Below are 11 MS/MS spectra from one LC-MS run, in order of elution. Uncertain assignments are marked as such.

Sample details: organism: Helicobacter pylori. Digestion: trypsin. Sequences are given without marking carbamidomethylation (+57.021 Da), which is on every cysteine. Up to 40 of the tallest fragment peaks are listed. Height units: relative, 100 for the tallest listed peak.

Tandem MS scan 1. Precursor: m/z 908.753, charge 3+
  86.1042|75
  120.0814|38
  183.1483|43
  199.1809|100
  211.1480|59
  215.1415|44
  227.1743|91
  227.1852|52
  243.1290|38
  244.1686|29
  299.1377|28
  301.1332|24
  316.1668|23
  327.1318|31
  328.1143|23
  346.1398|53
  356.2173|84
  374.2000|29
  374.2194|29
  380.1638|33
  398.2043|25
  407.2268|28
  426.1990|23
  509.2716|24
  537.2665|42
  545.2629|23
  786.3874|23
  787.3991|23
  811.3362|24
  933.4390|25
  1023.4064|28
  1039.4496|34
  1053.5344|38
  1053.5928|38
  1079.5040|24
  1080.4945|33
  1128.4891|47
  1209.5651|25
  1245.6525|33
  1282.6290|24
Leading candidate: ILELPIYYNCYSDFFNQHYPK - strong
Bond coverage: 5 of 20 | Precursor neutral mass: 2723.237 Da | Residues the ladder does not order: P5-F15, N16-H18, Y19-K21
Fragment annotation:
  86.1042|75 ?
  120.0814|38 F immonium
  183.1483|43 ?
  199.1809|100 a2
  211.1480|59 ?
  215.1415|44 ?
  227.1743|91 b2
  227.1852|52 ?
  243.1290|38 ?
  244.1686|29 ?
  299.1377|28 ?
  301.1332|24 ?
  316.1668|23 ?
  327.1318|31 ?
  328.1143|23 ?
  346.1398|53 ?
  356.2173|84 b3
  374.2000|29 ?
  374.2194|29 ?
  380.1638|33 internal-NQH
  398.2043|25 ?
  407.2268|28 y3
  426.1990|23 ?
  509.2716|24 ?
  537.2665|42 internal-PIYY
  545.2629|23 ?
  786.3874|23 y6
  787.3991|23 ?
  811.3362|24 internal-PIYYNC
  933.4390|25 ?
  1023.4064|28 ?
  1039.4496|34 ?
  1053.5344|38 ?
  1053.5928|38 ?
  1079.5040|24 ?
  1080.4945|33 ?
  1128.4891|47 y17(2+)
  1209.5651|25 ?
  1245.6525|33 ?
  1282.6290|24 ?

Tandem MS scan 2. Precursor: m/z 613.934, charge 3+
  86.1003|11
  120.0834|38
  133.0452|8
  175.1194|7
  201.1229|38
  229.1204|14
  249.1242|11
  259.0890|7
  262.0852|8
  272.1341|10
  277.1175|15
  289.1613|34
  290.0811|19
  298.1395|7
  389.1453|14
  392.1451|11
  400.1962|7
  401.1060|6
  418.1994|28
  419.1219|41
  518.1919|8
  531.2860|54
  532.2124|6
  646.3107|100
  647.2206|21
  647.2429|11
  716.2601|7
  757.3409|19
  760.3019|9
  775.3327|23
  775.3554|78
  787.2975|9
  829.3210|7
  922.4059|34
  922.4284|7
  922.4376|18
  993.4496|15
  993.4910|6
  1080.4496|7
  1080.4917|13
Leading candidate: DLCEEISAFEDLENR - very strong
Bond coverage: 13 of 14 | Protein's organism: Helicobacter pylori | Precursor neutral mass: 1838.780 Da | Residues the ladder does not order: D1-L2
Fragment annotation:
  86.1003|11 ?
  120.0834|38 F immonium
  133.0452|8 ?
  175.1194|7 y1
  201.1229|38 a2
  229.1204|14 b2
  249.1242|11 internal-FE-CO
  259.0890|7 ?
  262.0852|8 internal-CE-CO
  272.1341|10 y2-NH3
  277.1175|15 internal-FE
  289.1613|34 y2
  290.0811|19 internal-CE
  298.1395|7 ?
  389.1453|14 b3
  392.1451|11 internal-FED
  400.1962|7 y3-H2O
  401.1060|6 ?
  418.1994|28 y3
  419.1219|41 internal-CEE
  518.1919|8 b4
  531.2860|54 y4
  532.2124|6 ?
  646.3107|100 y5
  647.2206|21 ?
  647.2429|11 b5
  716.2601|7 ?
  757.3409|19 y6-H2O
  760.3019|9 ?
  775.3327|23 ?
  775.3554|78 y6
  787.2975|9 ?
  829.3210|7 ?
  922.4059|34 ?
  922.4284|7 y7
  922.4376|18 ?
  993.4496|15 y8
  993.4910|6 ?
  1080.4496|7 ?
  1080.4917|13 y9

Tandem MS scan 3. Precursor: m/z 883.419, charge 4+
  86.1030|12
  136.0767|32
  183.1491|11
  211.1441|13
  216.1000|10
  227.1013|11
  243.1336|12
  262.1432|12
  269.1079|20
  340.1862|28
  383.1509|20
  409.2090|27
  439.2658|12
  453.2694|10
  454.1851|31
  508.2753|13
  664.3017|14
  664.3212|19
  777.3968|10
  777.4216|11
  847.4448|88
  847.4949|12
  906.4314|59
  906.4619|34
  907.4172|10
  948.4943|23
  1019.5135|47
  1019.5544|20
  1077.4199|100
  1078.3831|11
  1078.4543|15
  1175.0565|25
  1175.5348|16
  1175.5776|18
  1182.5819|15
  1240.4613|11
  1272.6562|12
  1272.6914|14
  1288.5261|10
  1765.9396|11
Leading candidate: MHNAPILELYPEMDGRFEDPNLTPLEVFDK - strong
Bond coverage: 14 of 29 | Precursor neutral mass: 3529.647 Da | Residues the ladder does not order: M1-H2, P5-I6, P11-D19, P20-L22, P24-E26, D29-K30
Fragment annotation:
  86.1030|12 ?
  136.0767|32 Y immonium
  183.1491|11 internal-PI-CO
  211.1441|13 internal-PI
  216.1000|10 ?
  227.1013|11 internal-PE
  243.1336|12 internal-LE
  262.1432|12 y2
  269.1079|20 b2
  340.1862|28 internal-PLE
  383.1509|20 b3
  409.2090|27 y3
  439.2658|12 ?
  453.2694|10 internal-PILE
  454.1851|31 b4
  508.2753|13 y4
  664.3017|14 ?
  664.3212|19 b6
  777.3968|10 b7
  777.4216|11 ?
  847.4448|88 y7
  847.4949|12 ?
  906.4314|59 ?
  906.4619|34 b8
  907.4172|10 ?
  948.4943|23 y8
  1019.5135|47 ?
  1019.5544|20 b9
  1077.4199|100 ?
  1078.3831|11 ?
  1078.4543|15 ?
  1175.0565|25 y20(2+)
  1175.5348|16 ?
  1175.5776|18 ?
  1182.5819|15 b10
  1240.4613|11 ?
  1272.6562|12 ?
  1272.6914|14 y11
  1288.5261|10 ?
  1765.9396|11 ?

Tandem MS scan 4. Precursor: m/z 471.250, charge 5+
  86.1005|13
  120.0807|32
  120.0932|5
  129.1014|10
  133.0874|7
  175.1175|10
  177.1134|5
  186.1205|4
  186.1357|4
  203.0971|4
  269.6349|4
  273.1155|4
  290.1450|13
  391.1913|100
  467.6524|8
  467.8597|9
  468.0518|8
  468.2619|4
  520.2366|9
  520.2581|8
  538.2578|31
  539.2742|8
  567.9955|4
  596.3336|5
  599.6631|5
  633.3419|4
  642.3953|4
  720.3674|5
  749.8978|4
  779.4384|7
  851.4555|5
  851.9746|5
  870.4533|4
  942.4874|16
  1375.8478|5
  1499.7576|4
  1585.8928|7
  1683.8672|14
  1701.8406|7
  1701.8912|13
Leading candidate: GKTELIHYIKSCLASLFTDR - strong
Bond coverage: 8 of 19 | Protein's organism: Helicobacter pylori | Precursor neutral mass: 2351.214 Da | Residues the ladder does not order: G1-K2, T3-H7, I9-S15
Fragment annotation:
  86.1005|13 ?
  120.0807|32 F immonium
  120.0932|5 ?
  129.1014|10 ?
  133.0874|7 ?
  175.1175|10 y1
  177.1134|5 ?
  186.1205|4 b2
  186.1357|4 ?
  203.0971|4 ?
  269.6349|4 y4(2+)
  273.1155|4 y2-NH3
  290.1450|13 y2
  391.1913|100 y3
  467.6524|8 parent-H2O(5+)
  467.8597|9 ?
  468.0518|8 ?
  468.2619|4 ?
  520.2366|9 ?
  520.2581|8 y4-H2O
  538.2578|31 y4
  539.2742|8 ?
  567.9955|4 ?
  596.3336|5 ?
  599.6631|5 ?
  633.3419|4 y5-H2O
  642.3953|4 ?
  720.3674|5 y6-H2O
  749.8978|4 ?
  779.4384|7 b7
  851.4555|5 b15(2+)
  851.9746|5 ?
  870.4533|4 ?
  942.4874|16 b8
  1375.8478|5 ?
  1499.7576|4 ?
  1585.8928|7 ?
  1683.8672|14 b15-H2O
  1701.8406|7 ?
  1701.8912|13 b15

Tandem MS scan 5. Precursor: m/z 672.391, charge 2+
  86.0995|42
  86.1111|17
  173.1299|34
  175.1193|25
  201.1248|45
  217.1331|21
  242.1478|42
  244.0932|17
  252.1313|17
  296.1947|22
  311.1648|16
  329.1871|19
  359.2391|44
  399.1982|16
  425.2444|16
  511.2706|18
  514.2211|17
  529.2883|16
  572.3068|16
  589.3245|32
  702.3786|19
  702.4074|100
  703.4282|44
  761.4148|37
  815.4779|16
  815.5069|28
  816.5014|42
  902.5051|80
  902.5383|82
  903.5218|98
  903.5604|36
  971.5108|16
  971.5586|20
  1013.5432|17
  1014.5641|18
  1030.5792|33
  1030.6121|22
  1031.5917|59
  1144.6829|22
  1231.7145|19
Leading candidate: LSIQSILTEALR - very strong
Bond coverage: 8 of 11 | Precursor neutral mass: 1342.767 Da | Residues the ladder does not order: L1-S2, T8-E9, A10-L11
Fragment annotation:
  86.0995|42 ?
  86.1111|17 ?
  173.1299|34 a2
  175.1193|25 y1
  201.1248|45 b2
  217.1331|21 ?
  242.1478|42 ?
  244.0932|17 ?
  252.1313|17 ?
  296.1947|22 b3-H2O
  311.1648|16 ?
  329.1871|19 ?
  359.2391|44 y3
  399.1982|16 ?
  425.2444|16 b4-NH3
  511.2706|18 ?
  514.2211|17 ?
  529.2883|16 b5
  572.3068|16 y5-NH3
  589.3245|32 y5
  702.3786|19 ?
  702.4074|100 y6
  703.4282|44 ?
  761.4148|37 ?
  815.4779|16 ?
  815.5069|28 y7
  816.5014|42 ?
  902.5051|80 ?
  902.5383|82 y8
  903.5218|98 ?
  903.5604|36 ?
  971.5108|16 ?
  971.5586|20 ?
  1013.5432|17 y9-NH3
  1014.5641|18 ?
  1030.5792|33 y9
  1030.6121|22 ?
  1031.5917|59 ?
  1144.6829|22 ?
  1231.7145|19 ?

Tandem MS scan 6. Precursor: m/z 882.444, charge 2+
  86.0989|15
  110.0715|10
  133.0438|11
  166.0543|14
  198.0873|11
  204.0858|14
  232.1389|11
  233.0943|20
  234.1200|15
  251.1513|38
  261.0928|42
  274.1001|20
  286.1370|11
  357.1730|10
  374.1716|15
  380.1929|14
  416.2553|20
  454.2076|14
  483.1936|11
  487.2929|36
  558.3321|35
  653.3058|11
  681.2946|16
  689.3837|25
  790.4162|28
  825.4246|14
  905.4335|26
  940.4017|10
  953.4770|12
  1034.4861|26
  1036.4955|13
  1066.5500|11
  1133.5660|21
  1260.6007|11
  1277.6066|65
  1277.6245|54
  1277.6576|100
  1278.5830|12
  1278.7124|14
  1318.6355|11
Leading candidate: EMLIPNLEMLELYR - strong
Bond coverage: 5 of 13 | Precursor neutral mass: 1762.873 Da | Residues the ladder does not order: E1-M2, P5-N6, E8-R14
Fragment annotation:
  86.0989|15 L/I immonium
  110.0715|10 ?
  133.0438|11 ?
  166.0543|14 ?
  198.0873|11 ?
  204.0858|14 ?
  232.1389|11 ?
  233.0943|20 a2
  234.1200|15 ?
  251.1513|38 ?
  261.0928|42 b2
  274.1001|20 ?
  286.1370|11 ?
  357.1730|10 ?
  374.1716|15 b3
  380.1929|14 ?
  416.2553|20 ?
  454.2076|14 ?
  483.1936|11 ?
  487.2929|36 ?
  558.3321|35 ?
  653.3058|11 ?
  681.2946|16 ?
  689.3837|25 ?
  790.4162|28 ?
  825.4246|14 ?
  905.4335|26 ?
  940.4017|10 ?
  953.4770|12 y7
  1034.4861|26 ?
  1036.4955|13 ?
  1066.5500|11 y8
  1133.5660|21 ?
  1260.6007|11 ?
  1277.6066|65 ?
  1277.6245|54 ?
  1277.6576|100 y10
  1278.5830|12 ?
  1278.7124|14 ?
  1318.6355|11 ?

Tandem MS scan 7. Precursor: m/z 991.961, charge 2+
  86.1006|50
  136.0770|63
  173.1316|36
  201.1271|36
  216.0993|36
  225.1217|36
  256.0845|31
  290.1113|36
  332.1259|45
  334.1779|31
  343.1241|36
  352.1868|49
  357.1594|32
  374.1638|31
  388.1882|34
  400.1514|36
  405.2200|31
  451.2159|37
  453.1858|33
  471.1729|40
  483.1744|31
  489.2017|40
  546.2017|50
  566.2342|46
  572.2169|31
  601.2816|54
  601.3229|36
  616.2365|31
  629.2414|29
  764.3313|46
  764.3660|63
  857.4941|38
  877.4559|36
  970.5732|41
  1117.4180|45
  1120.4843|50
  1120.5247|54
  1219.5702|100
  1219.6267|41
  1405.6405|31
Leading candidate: SLDDFSVVNEIYGSYFK - strong
Bond coverage: 5 of 16 | Precursor neutral mass: 1981.907 Da | Residues the ladder does not order: S1-L2, D3-V7, N9-E10, Y12-K17
Fragment annotation:
  86.1006|50 ?
  136.0770|63 Y immonium
  173.1316|36 a2
  201.1271|36 b2
  216.0993|36 ?
  225.1217|36 ?
  256.0845|31 ?
  290.1113|36 ?
  332.1259|45 ?
  334.1779|31 internal-FSV
  343.1241|36 ?
  352.1868|49 ?
  357.1594|32 ?
  374.1638|31 ?
  388.1882|34 ?
  400.1514|36 ?
  405.2200|31 ?
  451.2159|37 ?
  453.1858|33 ?
  471.1729|40 ?
  483.1744|31 ?
  489.2017|40 ?
  546.2017|50 ?
  566.2342|46 ?
  572.2169|31 ?
  601.2816|54 ?
  601.3229|36 ?
  616.2365|31 ?
  629.2414|29 ?
  764.3313|46 b7
  764.3660|63 y6
  857.4941|38 ?
  877.4559|36 y7
  970.5732|41 ?
  1117.4180|45 ?
  1120.4843|50 ?
  1120.5247|54 y9
  1219.5702|100 b11
  1219.6267|41 ?
  1405.6405|31 ?

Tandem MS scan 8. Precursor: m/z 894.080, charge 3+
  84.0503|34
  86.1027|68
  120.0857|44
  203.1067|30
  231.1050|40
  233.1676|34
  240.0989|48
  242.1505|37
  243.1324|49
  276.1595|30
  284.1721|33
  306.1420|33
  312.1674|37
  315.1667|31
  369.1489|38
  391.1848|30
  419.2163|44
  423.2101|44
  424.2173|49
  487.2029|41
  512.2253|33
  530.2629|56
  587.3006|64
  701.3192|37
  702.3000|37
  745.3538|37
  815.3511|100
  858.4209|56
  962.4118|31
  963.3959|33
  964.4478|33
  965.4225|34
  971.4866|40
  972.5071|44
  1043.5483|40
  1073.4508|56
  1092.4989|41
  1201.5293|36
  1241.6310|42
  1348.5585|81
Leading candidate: LQSAFLENLSQTEQQFDDYFEK - weak
Precursor neutral mass: 2679.218 Da
Fragment annotation:
  84.0503|34 ?
  86.1027|68 ?
  120.0857|44 ?
  203.1067|30 y3-H2O(2+)
  231.1050|40 ?
  233.1676|34 ?
  240.0989|48 ?
  242.1505|37 b2
  243.1324|49 ?
  276.1595|30 y2
  284.1721|33 ?
  306.1420|33 ?
  312.1674|37 ?
  315.1667|31 internal-NLS
  369.1489|38 ?
  391.1848|30 ?
  419.2163|44 ?
  423.2101|44 ?
  424.2173|49 ?
  487.2029|41 ?
  512.2253|33 ?
  530.2629|56 b5-NH3
  587.3006|64 ?
  701.3192|37 y5
  702.3000|37 ?
  745.3538|37 ?
  815.3511|100 ?
  858.4209|56 ?
  962.4118|31 ?
  963.3959|33 y7
  964.4478|33 ?
  965.4225|34 ?
  971.4866|40 ?
  972.5071|44 ?
  1043.5483|40 ?
  1073.4508|56 y8-H2O
  1092.4989|41 ?
  1201.5293|36 y9-H2O
  1241.6310|42 ?
  1348.5585|81 y10

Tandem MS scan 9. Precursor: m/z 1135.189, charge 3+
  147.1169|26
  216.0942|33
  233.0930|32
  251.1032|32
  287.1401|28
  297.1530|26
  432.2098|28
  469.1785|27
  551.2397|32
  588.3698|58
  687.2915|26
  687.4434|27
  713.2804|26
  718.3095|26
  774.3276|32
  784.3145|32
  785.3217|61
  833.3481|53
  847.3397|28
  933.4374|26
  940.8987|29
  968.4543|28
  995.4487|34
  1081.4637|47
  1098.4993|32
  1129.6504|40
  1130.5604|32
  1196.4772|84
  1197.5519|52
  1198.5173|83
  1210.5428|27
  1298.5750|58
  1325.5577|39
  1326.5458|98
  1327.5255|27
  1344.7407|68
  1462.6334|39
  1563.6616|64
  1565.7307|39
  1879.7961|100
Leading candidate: DYDRYAPLSDEHTTMTYSQALEEVLNTLK - strong
Bond coverage: 9 of 28 | Precursor neutral mass: 3402.545 Da | Residues the ladder does not order: D1-Y5, P7-E11, T14-Y17, S18-Q19, A20-E23, L25-K29
Fragment annotation:
  147.1169|26 ?
  216.0942|33 ?
  233.0930|32 ?
  251.1032|32 a2
  287.1401|28 ?
  297.1530|26 ?
  432.2098|28 ?
  469.1785|27 ?
  551.2397|32 ?
  588.3698|58 y5
  687.2915|26 ?
  687.4434|27 y6
  713.2804|26 b5
  718.3095|26 ?
  774.3276|32 ?
  784.3145|32 b6
  785.3217|61 ?
  833.3481|53 ?
  847.3397|28 ?
  933.4374|26 ?
  940.8987|29 ?
  968.4543|28 ?
  995.4487|34 ?
  1081.4637|47 ?
  1098.4993|32 ?
  1129.6504|40 y10
  1130.5604|32 ?
  1196.4772|84 ?
  1197.5519|52 ?
  1198.5173|83 ?
  1210.5428|27 ?
  1298.5750|58 ?
  1325.5577|39 b11
  1326.5458|98 ?
  1327.5255|27 ?
  1344.7407|68 y12
  1462.6334|39 b12
  1563.6616|64 b13
  1565.7307|39 ?
  1879.7961|100 b16-NH3

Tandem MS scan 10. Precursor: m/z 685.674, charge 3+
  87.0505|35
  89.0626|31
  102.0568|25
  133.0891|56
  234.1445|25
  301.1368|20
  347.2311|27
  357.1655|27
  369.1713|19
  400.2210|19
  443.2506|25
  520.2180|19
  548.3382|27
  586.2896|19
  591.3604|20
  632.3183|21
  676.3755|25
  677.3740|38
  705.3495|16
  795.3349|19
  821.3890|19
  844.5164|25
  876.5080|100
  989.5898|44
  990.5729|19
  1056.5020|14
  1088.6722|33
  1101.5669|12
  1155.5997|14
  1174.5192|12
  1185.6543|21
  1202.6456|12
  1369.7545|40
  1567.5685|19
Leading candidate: GMMNICYPVISIESILSK - strong
Bond coverage: 6 of 17 | Precursor neutral mass: 2054.000 Da | Residues the ladder does not order: G1-P8, S11-I12, E13-I15, S17-K18
Fragment annotation:
  87.0505|35 ?
  89.0626|31 ?
  102.0568|25 E immonium
  133.0891|56 ?
  234.1445|25 y2
  301.1368|20 ?
  347.2311|27 y3
  357.1655|27 ?
  369.1713|19 ?
  400.2210|19 ?
  443.2506|25 internal-ISIE
  520.2180|19 ?
  548.3382|27 ?
  586.2896|19 ?
  591.3604|20 ?
  632.3183|21 ?
  676.3755|25 y6
  677.3740|38 ?
  705.3495|16 ?
  795.3349|19 ?
  821.3890|19 ?
  844.5164|25 ?
  876.5080|100 y8
  989.5898|44 y9
  990.5729|19 ?
  1056.5020|14 ?
  1088.6722|33 y10
  1101.5669|12 ?
  1155.5997|14 ?
  1174.5192|12 ?
  1185.6543|21 ?
  1202.6456|12 ?
  1369.7545|40 ?
  1567.5685|19 ?

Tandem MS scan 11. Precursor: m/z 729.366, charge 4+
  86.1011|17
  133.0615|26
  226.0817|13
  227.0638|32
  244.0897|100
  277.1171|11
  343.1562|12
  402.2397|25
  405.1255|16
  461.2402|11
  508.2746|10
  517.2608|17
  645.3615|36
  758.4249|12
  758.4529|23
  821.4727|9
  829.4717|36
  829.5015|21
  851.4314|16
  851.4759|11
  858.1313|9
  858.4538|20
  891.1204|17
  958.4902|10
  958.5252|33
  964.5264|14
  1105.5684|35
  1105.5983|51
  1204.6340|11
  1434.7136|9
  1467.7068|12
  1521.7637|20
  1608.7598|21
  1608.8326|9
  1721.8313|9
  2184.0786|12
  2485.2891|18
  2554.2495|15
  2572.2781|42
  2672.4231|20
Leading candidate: DQVSGLLHTIELSSDDVFEAIKDQVR - strong
Bond coverage: 14 of 25 | Protein's organism: Helicobacter pylori | Precursor neutral mass: 2913.435 Da | Residues the ladder does not order: D1-Q2, G5-E11, D15-V17, Q24-R26
Fragment annotation:
  86.1011|17 ?
  133.0615|26 ?
  226.0817|13 b2-H2O
  227.0638|32 b2-NH3
  244.0897|100 b2
  277.1171|11 internal-FE
  343.1562|12 b3
  402.2397|25 y3
  405.1255|16 ?
  461.2402|11 ?
  508.2746|10 ?
  517.2608|17 y4
  645.3615|36 y5
  758.4249|12 ?
  758.4529|23 y6
  821.4727|9 ?
  829.4717|36 ?
  829.5015|21 y7
  851.4314|16 ?
  851.4759|11 ?
  858.1313|9 ?
  858.4538|20 ?
  891.1204|17 y24(3+)
  958.4902|10 ?
  958.5252|33 y8
  964.5264|14 ?
  1105.5684|35 ?
  1105.5983|51 y9
  1204.6340|11 ?
  1434.7136|9 y12
  1467.7068|12 ?
  1521.7637|20 y13
  1608.7598|21 y14
  1608.8326|9 ?
  1721.8313|9 y15
  2184.0786|12 y19-H2O
  2485.2891|18 y22
  2554.2495|15 y23-H2O
  2572.2781|42 y23
  2672.4231|20 ?